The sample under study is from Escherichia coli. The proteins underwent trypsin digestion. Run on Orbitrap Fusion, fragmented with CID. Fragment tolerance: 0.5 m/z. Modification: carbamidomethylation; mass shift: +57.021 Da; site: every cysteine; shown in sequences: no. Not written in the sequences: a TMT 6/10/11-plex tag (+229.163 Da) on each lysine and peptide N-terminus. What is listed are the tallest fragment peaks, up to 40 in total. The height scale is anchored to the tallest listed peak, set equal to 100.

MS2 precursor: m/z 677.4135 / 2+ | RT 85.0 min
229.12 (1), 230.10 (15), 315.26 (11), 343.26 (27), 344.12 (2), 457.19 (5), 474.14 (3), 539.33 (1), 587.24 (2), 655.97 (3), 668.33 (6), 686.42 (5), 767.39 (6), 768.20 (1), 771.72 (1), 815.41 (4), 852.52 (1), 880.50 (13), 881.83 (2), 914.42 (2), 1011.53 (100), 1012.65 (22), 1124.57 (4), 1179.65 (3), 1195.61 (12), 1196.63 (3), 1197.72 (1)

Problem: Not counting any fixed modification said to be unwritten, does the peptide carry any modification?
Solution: No reportable modification.

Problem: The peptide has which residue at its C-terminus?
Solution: The residue is arginine (R).

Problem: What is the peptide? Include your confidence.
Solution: LPVEVIPMAR, 0.99

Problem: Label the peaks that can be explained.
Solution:
- 1011.53: y9
- 343.26: b1
- 1012.65: y9 M+1
- 880.50: b6
- 315.26: a1
- 767.39: b5
- 686.42: y6
- 457.19: y4-17
- 815.41: y7
- 474.14: y4
- 1179.65: b9
- 768.20: b5 M+1
- 539.33: b3

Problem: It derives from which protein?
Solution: Ribose-5-phosphate isomerase A (rpiA, P0A7Z2), residues 131 to 140.

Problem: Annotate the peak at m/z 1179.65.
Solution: m/z: 1179.65 | Ion: b9 | Description: the first 9 residues (LPVEVIPMA), charge 1+